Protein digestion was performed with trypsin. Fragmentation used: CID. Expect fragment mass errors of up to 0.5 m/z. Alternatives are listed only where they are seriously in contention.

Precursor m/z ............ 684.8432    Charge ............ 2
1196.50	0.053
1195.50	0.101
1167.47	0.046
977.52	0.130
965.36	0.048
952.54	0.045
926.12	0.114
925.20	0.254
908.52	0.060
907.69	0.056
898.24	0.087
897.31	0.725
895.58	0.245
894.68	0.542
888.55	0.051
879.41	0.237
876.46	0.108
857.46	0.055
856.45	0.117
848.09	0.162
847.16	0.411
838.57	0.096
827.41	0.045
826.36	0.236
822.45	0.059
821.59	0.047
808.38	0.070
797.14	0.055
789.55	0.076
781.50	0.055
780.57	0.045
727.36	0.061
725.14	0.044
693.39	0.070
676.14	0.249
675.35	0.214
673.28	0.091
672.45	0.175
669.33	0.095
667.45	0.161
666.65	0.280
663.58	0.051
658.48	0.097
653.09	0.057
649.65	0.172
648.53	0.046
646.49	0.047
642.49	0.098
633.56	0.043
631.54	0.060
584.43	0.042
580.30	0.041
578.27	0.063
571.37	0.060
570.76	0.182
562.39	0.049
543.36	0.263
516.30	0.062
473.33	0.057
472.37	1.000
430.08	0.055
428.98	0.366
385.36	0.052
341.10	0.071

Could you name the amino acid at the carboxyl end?
Arginine, i.e. R.

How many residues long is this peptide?
Residues: 12.

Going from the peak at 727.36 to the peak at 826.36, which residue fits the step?
The spacing comes out at 99.00. That corresponds to valine (V), residue mass 99.07.

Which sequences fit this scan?
DLYTSM(ox)VAPSLR
Conf.: 0.99
Alternatives: none

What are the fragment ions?
472.37 is y4; 543.36 is y5 +A; 642.49 is y6 +V; 789.55 is y7 +M(ox); 876.46 is y8 +S; 977.52 is y9 +T; 570.76 is y10^2+ +Y; 580.30 is b5; 727.36 is b6 +M(ox); 826.36 is b7 +V; 897.31 is b8 +A; 808.38 is b7-H2O; 879.41 is b8-H2O; 676.14 is precursor-H2O^2+; 473.33 is y4 iso1; 827.41 is b7 iso1; 898.24 is b8 iso1